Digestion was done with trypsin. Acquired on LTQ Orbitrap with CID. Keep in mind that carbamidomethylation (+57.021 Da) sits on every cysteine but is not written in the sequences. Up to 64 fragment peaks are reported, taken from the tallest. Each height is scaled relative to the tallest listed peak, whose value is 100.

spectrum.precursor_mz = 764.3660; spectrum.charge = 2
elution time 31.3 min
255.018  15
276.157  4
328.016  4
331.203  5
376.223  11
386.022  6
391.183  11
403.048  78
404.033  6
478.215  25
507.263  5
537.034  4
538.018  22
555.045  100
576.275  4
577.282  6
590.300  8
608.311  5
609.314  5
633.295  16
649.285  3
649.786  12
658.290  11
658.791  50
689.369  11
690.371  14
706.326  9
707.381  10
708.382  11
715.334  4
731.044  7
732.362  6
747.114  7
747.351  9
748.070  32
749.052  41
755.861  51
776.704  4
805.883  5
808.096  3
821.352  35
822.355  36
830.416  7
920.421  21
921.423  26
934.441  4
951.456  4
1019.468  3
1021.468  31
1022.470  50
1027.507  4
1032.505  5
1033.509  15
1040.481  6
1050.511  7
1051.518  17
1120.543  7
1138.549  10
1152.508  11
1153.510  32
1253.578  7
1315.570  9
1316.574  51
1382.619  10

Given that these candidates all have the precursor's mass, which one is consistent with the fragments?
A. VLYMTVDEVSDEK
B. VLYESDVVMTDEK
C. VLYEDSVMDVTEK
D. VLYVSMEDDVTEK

Final answer: A, VLYMTVDEVSDEK. Per candidate, the matched b and y ions number 17 for A, 6 for B, 5 for C and 6 for D.

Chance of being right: 99%
Ion assignments:
276.16: y2+
391.18: y3+
478.22: y4+
577.28: y5+
706.33: y6+
821.35: y7+
920.42: y8+
1021.47: y9+
1152.51: y10+
1315.57: y11+
658.29: y11++
376.22: b3+
507.26: b4+
608.31: b5+
707.38: b6+
951.46: b8+
1050.51: b9+
649.29: y11-H2O++
590.30: b5-H2O+
689.37: b6-H2O+
1032.51: b9-H2O+
822.36: y7+ iso1